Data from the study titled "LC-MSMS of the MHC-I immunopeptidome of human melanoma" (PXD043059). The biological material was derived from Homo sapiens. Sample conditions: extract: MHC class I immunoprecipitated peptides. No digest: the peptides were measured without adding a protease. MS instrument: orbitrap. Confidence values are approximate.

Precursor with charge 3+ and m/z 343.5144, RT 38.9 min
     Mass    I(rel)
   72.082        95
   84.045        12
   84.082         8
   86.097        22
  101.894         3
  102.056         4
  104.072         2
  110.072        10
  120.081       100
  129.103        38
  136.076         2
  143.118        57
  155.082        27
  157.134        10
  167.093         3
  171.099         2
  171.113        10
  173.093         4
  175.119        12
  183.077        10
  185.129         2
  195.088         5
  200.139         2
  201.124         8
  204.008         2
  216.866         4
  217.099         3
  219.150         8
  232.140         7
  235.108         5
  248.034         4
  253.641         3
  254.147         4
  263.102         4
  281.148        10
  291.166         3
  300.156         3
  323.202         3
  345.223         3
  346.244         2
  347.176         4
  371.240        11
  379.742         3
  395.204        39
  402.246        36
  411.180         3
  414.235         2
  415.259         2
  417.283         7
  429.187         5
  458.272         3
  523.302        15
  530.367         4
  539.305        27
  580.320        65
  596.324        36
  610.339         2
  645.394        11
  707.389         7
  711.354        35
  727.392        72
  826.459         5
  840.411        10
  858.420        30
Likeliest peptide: AVFDGHGGIR
Posterior probability: 99%
Runners-up: none found
PTMs: none
Formula: C45H69N15O13
Calculated monoisotopic mass: 1027.5199 Da
Mass error: +1.4 ppm
Explained intensity: 53%
Bonds covered: 7 of 9
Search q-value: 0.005
Source protein: Integrin-linked kinase-associated serine/threonine phosphatase 2C (ILKAP, Q9H0C8)
Taxon: Homo sapiens
Assigned peaks: 72.082: Imm-V | 86.097: Imm-L/I | 110.072: Imm-H | 120.081: Imm-F | 143.118: a2 | 167.093: internal GH-CO | 171.113: b2 | 175.119: y1 | 195.088: internal GH | 235.108: internal FD-CO | 263.102: internal FD | 345.223: y3 | 347.176: y7-H2O 2+ | 402.246: y4 | 539.305: y5 | 596.324: y6 | 711.354: y7 | 840.411: y8-H2O | 858.420: y8
Likely interfering peptide: EAALDLAAKK/3 at m/z 343.87, with 346.244: y3 | 417.283: y4 | 530.367: y5 | 645.394: y6